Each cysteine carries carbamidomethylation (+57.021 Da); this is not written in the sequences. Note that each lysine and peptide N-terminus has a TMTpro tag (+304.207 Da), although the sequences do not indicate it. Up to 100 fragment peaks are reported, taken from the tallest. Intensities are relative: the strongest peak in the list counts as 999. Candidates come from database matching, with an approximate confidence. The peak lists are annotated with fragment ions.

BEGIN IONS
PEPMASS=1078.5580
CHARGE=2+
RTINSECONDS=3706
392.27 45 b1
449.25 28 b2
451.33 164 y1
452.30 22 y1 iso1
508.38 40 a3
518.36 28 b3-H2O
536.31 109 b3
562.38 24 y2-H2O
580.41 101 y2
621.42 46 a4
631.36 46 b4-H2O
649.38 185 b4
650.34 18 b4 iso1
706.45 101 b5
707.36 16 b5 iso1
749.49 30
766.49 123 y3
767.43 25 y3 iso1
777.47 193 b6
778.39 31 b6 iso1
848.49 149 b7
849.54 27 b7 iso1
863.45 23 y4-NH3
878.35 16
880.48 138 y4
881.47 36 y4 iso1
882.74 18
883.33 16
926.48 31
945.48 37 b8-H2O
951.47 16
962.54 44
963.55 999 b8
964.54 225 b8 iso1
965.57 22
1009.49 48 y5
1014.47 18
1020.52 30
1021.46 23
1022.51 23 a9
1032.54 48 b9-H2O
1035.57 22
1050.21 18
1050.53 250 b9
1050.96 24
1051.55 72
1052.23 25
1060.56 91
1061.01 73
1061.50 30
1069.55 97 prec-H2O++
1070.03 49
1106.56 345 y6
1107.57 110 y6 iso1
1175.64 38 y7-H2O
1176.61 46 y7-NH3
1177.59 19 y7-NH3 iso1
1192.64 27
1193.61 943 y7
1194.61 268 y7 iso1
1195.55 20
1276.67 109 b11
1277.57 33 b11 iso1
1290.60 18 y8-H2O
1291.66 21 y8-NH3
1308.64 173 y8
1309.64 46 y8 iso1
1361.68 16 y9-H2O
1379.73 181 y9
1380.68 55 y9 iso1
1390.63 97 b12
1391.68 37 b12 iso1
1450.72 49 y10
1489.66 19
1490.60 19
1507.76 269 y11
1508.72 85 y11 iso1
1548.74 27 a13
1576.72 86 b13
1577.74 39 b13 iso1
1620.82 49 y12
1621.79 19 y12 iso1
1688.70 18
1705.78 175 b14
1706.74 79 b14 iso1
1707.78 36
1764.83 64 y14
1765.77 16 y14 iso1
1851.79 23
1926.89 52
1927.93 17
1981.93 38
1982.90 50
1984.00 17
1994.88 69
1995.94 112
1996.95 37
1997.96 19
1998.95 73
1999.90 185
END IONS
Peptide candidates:
* SGSIGAADSPENWEK: 0.99
Formula: C81[13C]14H148N20[15N]4O32
Calculated mass: 2155.1043 Da
Explained intensity: 82%
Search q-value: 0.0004
Taxon: Homo sapiens

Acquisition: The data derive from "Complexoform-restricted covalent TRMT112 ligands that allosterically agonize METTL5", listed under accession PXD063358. Sample species: Homo sapiens. The protease here was trypsin. Fragmentation mode: CID. Fragment m/z values are accurate only to about 0.5.